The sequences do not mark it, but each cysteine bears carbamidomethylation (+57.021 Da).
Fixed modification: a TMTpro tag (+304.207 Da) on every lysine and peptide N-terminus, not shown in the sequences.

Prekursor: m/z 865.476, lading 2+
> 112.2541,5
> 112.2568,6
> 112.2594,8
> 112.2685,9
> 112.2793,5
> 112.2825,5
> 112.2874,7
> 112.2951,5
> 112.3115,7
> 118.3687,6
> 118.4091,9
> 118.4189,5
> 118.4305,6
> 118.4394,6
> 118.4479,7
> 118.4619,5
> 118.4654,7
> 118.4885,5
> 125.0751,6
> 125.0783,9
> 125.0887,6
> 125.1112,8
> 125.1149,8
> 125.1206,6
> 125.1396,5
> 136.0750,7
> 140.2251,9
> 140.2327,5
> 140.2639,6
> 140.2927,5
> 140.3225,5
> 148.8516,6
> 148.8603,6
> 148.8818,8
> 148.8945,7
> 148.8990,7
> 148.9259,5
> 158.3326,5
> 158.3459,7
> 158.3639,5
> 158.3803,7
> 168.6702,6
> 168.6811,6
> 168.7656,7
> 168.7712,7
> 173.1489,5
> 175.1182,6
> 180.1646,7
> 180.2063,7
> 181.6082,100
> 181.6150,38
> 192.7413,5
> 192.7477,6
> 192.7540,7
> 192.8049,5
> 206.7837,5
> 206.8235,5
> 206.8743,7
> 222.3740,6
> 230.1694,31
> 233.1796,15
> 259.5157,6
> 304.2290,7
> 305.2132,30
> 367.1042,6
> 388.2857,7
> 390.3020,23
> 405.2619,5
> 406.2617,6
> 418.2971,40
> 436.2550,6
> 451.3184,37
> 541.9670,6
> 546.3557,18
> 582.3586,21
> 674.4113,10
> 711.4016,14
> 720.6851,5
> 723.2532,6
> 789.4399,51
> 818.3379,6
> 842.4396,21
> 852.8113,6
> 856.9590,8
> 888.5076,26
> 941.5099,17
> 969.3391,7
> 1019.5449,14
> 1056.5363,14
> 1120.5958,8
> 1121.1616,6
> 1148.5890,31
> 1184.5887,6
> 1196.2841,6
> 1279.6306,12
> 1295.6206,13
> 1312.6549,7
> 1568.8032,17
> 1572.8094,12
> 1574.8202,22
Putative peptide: LQQDVMEMK (confidence 0.99)
PTMs: only the fixed ones | Theoretical neutral mass: 1728.9400 Da | Share of listed intensity explained: 38% | Protein match: Kinesin-like protein KIF21A (KIF21A, Q7Z4S6) | Residues: 759-767
Marked peaks:
| m/z | ion |
|---|---|
| 305.2132 | whole tag |
| 390.3020 | a1 |
| 418.2971 | b1 |
| 451.3184 | y1 |
| 546.3557 | b2 |
| 582.3586 | y2 |
| 674.4113 | b3 |
| 711.4016 | y3 |
| 789.4399 | b4 |
| 842.4396 | y4 |
| 856.9590 | p-NH3++ |
| 888.5076 | b5 |
| 941.5099 | y5 |
| 1019.5449 | b6 |
| 1056.5363 | y6 |
| 1120.5958 | a7 |
| 1148.5890 | b7 |
| 1184.5887 | y7 |
| 1279.6306 | b8 |
| 1295.6206 | y8-NH3 |
| 1312.6549 | y8 |

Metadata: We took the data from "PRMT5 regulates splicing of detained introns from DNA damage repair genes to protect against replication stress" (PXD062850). This one is from Homo sapiens. Experimental condition: material: Merkel cell carcinoma cells. The peptides come from proteins digested with trypsin. The spectra come from Orbitrap Eclipse, and fragmentation was by HCD.